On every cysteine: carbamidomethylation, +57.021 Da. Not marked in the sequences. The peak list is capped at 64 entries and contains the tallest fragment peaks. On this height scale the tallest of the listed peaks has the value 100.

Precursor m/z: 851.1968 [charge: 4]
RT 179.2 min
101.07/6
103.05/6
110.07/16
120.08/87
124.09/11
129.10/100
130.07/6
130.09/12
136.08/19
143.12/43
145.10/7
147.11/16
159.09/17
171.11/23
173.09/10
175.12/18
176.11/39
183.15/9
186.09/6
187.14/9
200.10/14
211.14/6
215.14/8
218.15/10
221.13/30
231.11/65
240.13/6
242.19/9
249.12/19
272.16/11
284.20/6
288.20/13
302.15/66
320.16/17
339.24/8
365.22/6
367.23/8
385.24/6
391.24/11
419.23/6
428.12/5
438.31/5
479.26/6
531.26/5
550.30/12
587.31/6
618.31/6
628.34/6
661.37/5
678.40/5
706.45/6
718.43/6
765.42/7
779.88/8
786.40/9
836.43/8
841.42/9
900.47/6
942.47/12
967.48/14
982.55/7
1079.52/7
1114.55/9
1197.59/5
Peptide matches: {"FTAVAQTDLKEPLKVLGITDM(+15.99)FDSSKANFAK": "90%"}
Modifications: oxidation on M21
Calculated monoisotopic mass: 3400.7588 Da
Share of listed intensity explained: 72%
Bonds covered: 11 of 30
Species: Homo sapiens
Matched peaks: 147.11 = y1 | 218.15 = y2 | 365.22 = y3 | 479.26 = y4 | 240.13 = y4²⁺ | 550.30 = y5 | 765.42 = y7 | 967.48 = y9 | 1114.55 = y10 | 249.12 = b2 | 320.16 = b3 | 419.23 = b4 | 129.10 = y1-H2O | 130.09 = y1-NH3 | 661.37 = y6-NH3 | 1197.59 = y11-CH4SO | 231.11 = b2-H2O | 302.15 = b3-H2O | 221.13 = a2 | 391.24 = a4 | 143.12 = int(AV-CO) | 145.10 = int(TA-CO) | 171.11 = int(AV) | 173.09 = int(TA) | 183.15 = int(PL-CO) | 187.14 = int(IT-CO) | 200.10 = int(AQ) | 211.14 = int(PL) | 215.14 = int(IT) | 242.19 = int(LK) | 272.16 = int(TAV) | 284.20 = int(LGI) | 339.24 = int(PLK) | 385.24 = int(LGIT) | 438.31 = int(PLKV) | 101.07 = imm Q | 120.08 = imm F

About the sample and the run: Derived from Homo sapiens. Proteome profiling of primary human dermal fibroblasts and endothelial cells stimulated with interleukin 1-beta, fractionated into secreted, cytoplasmic and nuclear proteins, to define cell type-specific inflammatory signatures. This dataset holds the nuclear protein fraction of stimulated fibroblasts only. Sample conditions: material: fibroblast cells; treatment: interleukin 1-beta; extract: nuclear protein fraction; method: data-dependent LC-MS/MS, Q Exactive, label-free. Peptides were produced with trypsin as the protease. The method of fragmentation was HCD.